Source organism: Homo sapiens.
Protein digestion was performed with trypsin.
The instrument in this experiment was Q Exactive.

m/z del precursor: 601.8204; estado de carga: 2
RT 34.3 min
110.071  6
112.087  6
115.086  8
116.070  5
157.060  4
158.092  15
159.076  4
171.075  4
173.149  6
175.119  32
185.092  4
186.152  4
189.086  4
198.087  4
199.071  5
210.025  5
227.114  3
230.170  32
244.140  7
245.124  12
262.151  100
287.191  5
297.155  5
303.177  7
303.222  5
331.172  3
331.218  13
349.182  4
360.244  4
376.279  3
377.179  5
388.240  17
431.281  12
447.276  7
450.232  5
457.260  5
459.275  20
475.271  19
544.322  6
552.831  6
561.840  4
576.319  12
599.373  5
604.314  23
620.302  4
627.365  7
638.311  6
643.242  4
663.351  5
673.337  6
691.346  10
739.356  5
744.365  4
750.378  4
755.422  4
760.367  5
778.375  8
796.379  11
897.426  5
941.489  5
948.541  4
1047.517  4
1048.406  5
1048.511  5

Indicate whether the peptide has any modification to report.
Yes. Modification(s): a TMT 6/10/11-plex tag on the N-terminus.

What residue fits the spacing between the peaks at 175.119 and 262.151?
Here the gap is 87.032, a match for serine (S) with its residue mass of 87.032.

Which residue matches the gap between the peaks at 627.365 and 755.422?
The spacing comes out at 128.057. That corresponds to glutamine (Q), residue mass 128.059.

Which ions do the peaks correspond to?
m/z 262.151: y2
m/z 175.119: y1
m/z 230.170: intact tag
m/z 459.275: b3
m/z 388.240: b2
m/z 158.092: y1-NH3
m/z 331.218: b1
m/z 245.124: y2-NH3
m/z 431.281: a3
m/z 627.365: b5
m/z 244.140: y2-H2O
m/z 112.087: immonium R-NH3
m/z 377.179: y3
m/z 303.222: a1
m/z 599.373: a5
m/z 941.489: b8
m/z 297.155: internal-PAQ
m/z 755.422: b6
m/z 744.365: y7
m/z 360.244: a2

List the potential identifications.
[TMT6plex]-TGAPAQADSR
Assignment confidence: very high, 99%
Probable second peptide in the scan: [TMT6plex]-TGSESSQTGTSTTSSR (3+), giving y3 349.182, y4 450.232, b3 475.271, b4 604.314, y6 638.311, b5 691.346, y7 739.356, b6 778.375, y8 796.379, y9 897.426